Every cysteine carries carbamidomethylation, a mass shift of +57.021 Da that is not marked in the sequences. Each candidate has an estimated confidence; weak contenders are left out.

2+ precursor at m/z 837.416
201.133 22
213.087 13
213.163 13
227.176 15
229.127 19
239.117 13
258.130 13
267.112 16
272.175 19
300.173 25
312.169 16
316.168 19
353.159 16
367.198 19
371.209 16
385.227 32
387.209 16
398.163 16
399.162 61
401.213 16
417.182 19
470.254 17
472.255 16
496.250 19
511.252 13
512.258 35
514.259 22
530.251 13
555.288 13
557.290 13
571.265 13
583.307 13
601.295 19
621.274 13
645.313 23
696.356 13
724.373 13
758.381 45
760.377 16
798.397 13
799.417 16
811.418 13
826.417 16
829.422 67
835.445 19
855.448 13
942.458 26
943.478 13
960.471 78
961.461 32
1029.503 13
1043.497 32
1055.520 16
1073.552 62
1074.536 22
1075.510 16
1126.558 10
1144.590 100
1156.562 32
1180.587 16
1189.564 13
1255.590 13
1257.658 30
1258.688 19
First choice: ETWLALMAIMEHTK
Confidence: probable
Competing matches: none close
Mods: none | Monoisotopic mass: 1672.8317 Da | Explained intensity: 57% | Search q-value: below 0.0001 | Measured neutral mass: 1672.817 Da | Order taken from the database: E1-W3, H12-K14
Fragment matches: [(213.087, "b2-H2O"), (272.175, "int(WL-CO)"), (300.173, "int(WL)"), (316.168, "int(ALM)"), (371.209, "int(WLA)"), (385.227, "y3"), (387.209, "int(ALMA)"), (399.162, "b3-H2O"), (417.182, "b3"), (472.255, "int(TWLA)"), (496.250, "y4-H2O"), (512.258, "b4-H2O"), (514.259, "y4"), (530.251, "b4"), (601.295, "b5"), (645.313, "y5"), (758.381, "y6"), (811.418, "y7-H2O"), (829.422, "y7"), (942.458, "y8-H2O"), (960.471, "y8"), (1055.520, "y9-H2O"), (1073.552, "y9"), (1126.558, "y10-H2O"), (1144.590, "y10"), (1257.658, "y11")]

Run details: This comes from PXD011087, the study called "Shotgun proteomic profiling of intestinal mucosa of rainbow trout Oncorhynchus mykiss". The origin of the sample is Oncorhynchus mykiss. Sample conditions: material: posterior intestinal mucosa; treatment: Yersinia ruckeri biotype 2 (A7959-11) bath exposure; time: 3 days post exposure; extract: FASP tryptic digest. Digestion was done with trypsin. Mass spectrometer used: TripleTOF 5600.